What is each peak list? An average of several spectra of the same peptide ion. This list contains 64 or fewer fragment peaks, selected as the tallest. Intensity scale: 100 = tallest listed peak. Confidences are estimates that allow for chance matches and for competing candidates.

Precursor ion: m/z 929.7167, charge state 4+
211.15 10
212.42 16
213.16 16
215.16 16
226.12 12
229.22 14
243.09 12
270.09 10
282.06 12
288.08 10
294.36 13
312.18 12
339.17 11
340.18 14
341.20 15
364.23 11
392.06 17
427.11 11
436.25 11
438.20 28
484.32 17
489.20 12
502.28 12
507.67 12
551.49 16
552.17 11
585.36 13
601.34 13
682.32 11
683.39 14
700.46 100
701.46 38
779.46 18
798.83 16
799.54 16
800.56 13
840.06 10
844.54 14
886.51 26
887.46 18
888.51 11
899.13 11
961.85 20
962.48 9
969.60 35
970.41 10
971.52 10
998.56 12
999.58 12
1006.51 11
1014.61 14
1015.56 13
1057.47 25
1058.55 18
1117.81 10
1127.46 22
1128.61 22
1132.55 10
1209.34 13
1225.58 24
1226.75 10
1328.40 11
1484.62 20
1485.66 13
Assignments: y6 at 700.46, y6 isotope at 701.46, y8 at 886.51, y11 at 1225.58, y10 at 1128.61, b10 at 1127.46, b17 2+ at 961.85, y8 isotope at 887.46, y4-H2O at 484.32, y7 at 799.54, y6-NH3 at 683.39, y9 at 1014.61, y5-H2O at 585.36, b9 at 998.56, b3-H2O at 226.12, y4 at 502.28, y6-H2O at 682.32, b27 3+ at 1006.51, b20 2+ at 1132.55, y11 isotope at 1226.75
Likeliest peptide: GVSFEIEHVEKDN(deam)PPQDLIDLNPNQSVPTLVDR 80%; GVSFEIEHVEKDNPPQDLIDLN(deam)PNQSVPTLVDR 5%
The doubt is over which residue is modified.
Protein: Stringent starvation protein A (sspA, P0ACA3) | Species: Escherichia coli

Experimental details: The sample was sourced from Escherichia coli. Precursors were fragmented using HCD. Fragment masses are of low resolution, good to about 0.5 m/z.